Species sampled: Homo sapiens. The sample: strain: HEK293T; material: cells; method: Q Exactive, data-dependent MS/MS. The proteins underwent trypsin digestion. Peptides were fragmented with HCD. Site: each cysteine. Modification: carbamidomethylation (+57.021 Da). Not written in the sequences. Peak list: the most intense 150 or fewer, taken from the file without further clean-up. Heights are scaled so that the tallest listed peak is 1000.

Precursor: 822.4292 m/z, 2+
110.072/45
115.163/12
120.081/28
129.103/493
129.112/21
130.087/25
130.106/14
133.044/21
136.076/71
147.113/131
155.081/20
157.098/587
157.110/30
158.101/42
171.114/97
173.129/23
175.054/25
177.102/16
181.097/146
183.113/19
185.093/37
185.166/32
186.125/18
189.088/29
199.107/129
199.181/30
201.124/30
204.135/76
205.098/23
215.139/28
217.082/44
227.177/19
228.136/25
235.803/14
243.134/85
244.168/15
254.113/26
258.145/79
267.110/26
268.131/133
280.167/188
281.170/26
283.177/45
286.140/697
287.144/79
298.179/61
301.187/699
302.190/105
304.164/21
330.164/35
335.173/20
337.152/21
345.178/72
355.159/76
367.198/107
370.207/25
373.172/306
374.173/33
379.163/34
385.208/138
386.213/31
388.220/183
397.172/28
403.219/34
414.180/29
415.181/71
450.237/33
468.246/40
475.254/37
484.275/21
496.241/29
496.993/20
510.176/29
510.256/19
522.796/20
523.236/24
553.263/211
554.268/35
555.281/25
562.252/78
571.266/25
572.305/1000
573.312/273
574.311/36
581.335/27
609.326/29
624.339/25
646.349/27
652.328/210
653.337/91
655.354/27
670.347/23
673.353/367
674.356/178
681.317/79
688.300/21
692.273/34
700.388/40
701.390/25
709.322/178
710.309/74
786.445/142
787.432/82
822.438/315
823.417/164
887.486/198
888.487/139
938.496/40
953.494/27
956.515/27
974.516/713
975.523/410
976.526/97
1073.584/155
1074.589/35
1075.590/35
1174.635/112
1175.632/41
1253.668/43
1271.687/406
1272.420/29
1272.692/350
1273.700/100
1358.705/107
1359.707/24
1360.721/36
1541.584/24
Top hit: [+43.0058]-LESPTVSTLTPSSPGK
Match probability: 99%
Mods: carbamylation on the N-terminus
Monoisotopic mass: 1642.8414 Da
Precursor mass error: +1.5 ppm
Bond coverage: 14 of 15
From protein: Pyrroline-5-carboxylate reductase 2 (PYCR2, Q96C36)
Protein's organism: Homo sapiens
Precursor neutral mass: 1642.844 Da
Stretches of unproven order: T8-L9
Labelled peaks: 572.305 (y6) | 974.516 (y10) | 301.187 (y3) | 286.140 (b2) | 157.098 (b1) | 129.103 (a1) | 975.523 (y10 13C) | 1271.687 (y13) | 673.353 (y7) | 1272.692 (y13 13C) | 373.172 (b3) | 573.312 (y6 13C) | 553.263 (b5-H2O) | 652.328 (b6-H2O) | 887.486 (y9) | 280.167 (PTV-H2O internal) | 388.220 (y4) | 674.356 (y7 13C) | 1073.584 (y11) | 181.097 (PT-H2O internal) | 888.487 (y9 13C) | 385.208 (y8-NH3 2+) | 268.131 (b2-H2O) | 147.113 (y1) | 199.107 (PT internal) | 1174.635 (y12) | 302.190 (y3 13C) | 1273.700 (y13 13C2) | 976.526 (y10 13C2) | 171.114 (PT-CO internal) | 653.337 (b6-H2O 13C) | 287.144 (b2 13C) | 258.145 (a2) | 204.135 (y2) | 355.159 (b3-H2O) | 345.178 (a3) | 415.181 (ESPT internal) | 298.179 (PTV internal) | 283.177 (y3-H2O) | 217.082 (ES internal) | 1253.668 (y13-H2O) | 158.101 (b1 13C) | 1175.632 (y12 13C) | 185.093 (SP internal) | 475.254 (y5) | 574.311 (y6 13C2) | 554.268 (b5-H2O 13C) | 1074.589 (y11 13C) | 1075.590 (y11 13C2) | 403.219 (STLT internal) | 374.173 (b3 13C) | 201.124 (TV internal) | 189.088 (ST internal) | 215.139 (TL internal) | 953.494 (b9-H2O) | 956.515 (y10-H2O) | 281.170 (PTV-H2O internal 13C) | 555.281 (y6-NH3) | 130.087 (y1-NH3) | 370.207 (y4-H2O) | 173.129 (TV-CO internal) | 670.347 (b6) | 155.081 (PG internal) | 183.113 (TV-H2O internal) | 186.125 (y2-H2O) | 130.106 (a1 13C)